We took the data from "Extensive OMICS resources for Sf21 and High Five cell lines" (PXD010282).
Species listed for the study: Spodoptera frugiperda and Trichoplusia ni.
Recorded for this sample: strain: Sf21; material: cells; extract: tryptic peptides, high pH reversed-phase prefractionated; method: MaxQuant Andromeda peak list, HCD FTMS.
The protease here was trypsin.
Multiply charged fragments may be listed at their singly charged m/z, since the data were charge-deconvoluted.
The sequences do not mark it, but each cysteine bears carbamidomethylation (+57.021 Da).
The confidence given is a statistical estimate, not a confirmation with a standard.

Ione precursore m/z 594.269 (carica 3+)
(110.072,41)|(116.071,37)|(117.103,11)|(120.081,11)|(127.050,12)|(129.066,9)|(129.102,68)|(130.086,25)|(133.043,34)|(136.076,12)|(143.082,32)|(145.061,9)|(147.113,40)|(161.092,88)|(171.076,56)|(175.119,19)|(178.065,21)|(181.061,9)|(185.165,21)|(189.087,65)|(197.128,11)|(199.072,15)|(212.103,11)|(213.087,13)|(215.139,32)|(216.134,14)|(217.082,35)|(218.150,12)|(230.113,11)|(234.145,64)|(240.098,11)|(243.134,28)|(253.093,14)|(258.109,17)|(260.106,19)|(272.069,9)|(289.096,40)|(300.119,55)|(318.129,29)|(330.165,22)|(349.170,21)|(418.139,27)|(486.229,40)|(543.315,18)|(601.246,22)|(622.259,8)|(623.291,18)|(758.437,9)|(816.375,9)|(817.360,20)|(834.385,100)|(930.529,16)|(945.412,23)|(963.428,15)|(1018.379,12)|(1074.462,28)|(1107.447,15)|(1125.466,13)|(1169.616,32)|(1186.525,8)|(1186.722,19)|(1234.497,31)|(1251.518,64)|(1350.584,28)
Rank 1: TSELVCQEPNHH(ox)DAK
P(correct): 25%
Observed mass: 1779.785 Da
Peaks accounted for: 147.113 y1+; 218.150 y2+; 486.229 y4+; 623.291 y5+; 834.385 y7+; 963.428 y8+; 1251.518 y10+; 1350.584 y11+; 189.087 b2+; 318.129 b3+; 129.102 y1-H2O+; 130.086 y1-NH3+; 816.375 y7-H2O+; 817.360 y7-NH3+; 945.412 y8-H2O+; 1074.462 y9-NH3+; 1234.497 y10-NH3+; 171.076 b2-H2O+; 300.119 b3-H2O+; 161.092 a2+; 199.072 int(SE-H2O); 212.103 int(PN); 215.139 int(EL-CO); 217.082 int(SE); 230.113 int(QE-CO); 240.098 int(QE-H2O); 243.134 int(EL); 258.109 int(QE); 260.106 int(VC); 289.096 int(CQ); 330.165 int(SEL); 418.139 int(CQE); 110.072 imm(H); 133.043 imm(C(cam))